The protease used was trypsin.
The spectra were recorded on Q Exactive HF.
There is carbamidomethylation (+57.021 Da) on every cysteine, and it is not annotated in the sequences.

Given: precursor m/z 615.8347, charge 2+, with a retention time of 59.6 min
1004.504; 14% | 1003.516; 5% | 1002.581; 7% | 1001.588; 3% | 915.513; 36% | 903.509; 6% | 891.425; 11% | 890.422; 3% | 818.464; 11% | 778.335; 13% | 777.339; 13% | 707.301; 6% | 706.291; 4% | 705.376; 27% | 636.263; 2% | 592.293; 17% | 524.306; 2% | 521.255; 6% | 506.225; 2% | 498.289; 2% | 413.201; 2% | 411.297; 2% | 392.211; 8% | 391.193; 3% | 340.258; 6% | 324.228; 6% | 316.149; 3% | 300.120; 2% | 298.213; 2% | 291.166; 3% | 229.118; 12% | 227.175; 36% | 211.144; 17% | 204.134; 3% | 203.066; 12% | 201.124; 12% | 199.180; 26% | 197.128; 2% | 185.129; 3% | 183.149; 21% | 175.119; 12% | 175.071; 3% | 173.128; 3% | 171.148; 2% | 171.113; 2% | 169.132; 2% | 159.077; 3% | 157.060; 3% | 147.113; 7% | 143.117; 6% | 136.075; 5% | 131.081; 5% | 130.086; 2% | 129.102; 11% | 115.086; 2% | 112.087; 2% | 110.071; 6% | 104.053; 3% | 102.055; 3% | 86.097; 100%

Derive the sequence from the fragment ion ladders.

At charge 2+, a precursor m/z of 615.8347 gives a neutral mass of 1229.655 Da.

In the y series, reading runs from the C-terminus and begins at water plus a proton (19.018):
y1 147.113: +128.095 = K
y2 204.134: +57.021 = G
y3 291.166: +87.032 = S
y4 392.211: +101.045 = T
y5 521.255: +129.044 = E
y6 592.293: +71.038 = A
y7 705.376: +113.083 = L/I
y8 818.464: +113.088 = L/I
y9 915.513: +97.049 = P
From: last y ion; to: whole peptide (MH+); difference: 315.15 = a stretch that the mass alone does not identify

The b series goes from the N-terminus, and its starting value is a proton (1.007):
b2 203.066: +202.059 = a gap that may be A + M, or D + S (this step gives no order)
b3 316.149: +113.083 = L/I
b4 413.201: +97.052 = P

Reading, N- to C-terminus: <202.059>LPLLAETSGK (unresolved stretches are given as masses). Read L as L or I.

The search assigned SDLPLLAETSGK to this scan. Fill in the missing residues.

The gap of 202.059 is SD, calculated 202.059.
The peptide's calculated mass is 1229.650 Da.

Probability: 99%
Peak assignments:
- 86.097: imm L/I
- 102.055: imm E
- 129.102: y1-H2O
- 130.086: y1-NH3
- 147.113: y1
- 175.071: a2
- 183.149: int LP-CO
- 185.129: int LA
- 199.180: int LL-CO
- 201.124: int DL-CO
- 203.066: b2
- 204.134: y2
- 211.144: int LP
- 227.175: int LL
- 229.118: int DL
- 291.166: y3
- 298.213: int LLA
- 316.149: b3
- 324.228: int LPL
- 392.211: y4
- 413.201: b4
- 521.255: y5
- 524.306: int PLLAE
- 592.293: y6
- 705.376: y7
- 818.464: y8
- 915.513: y9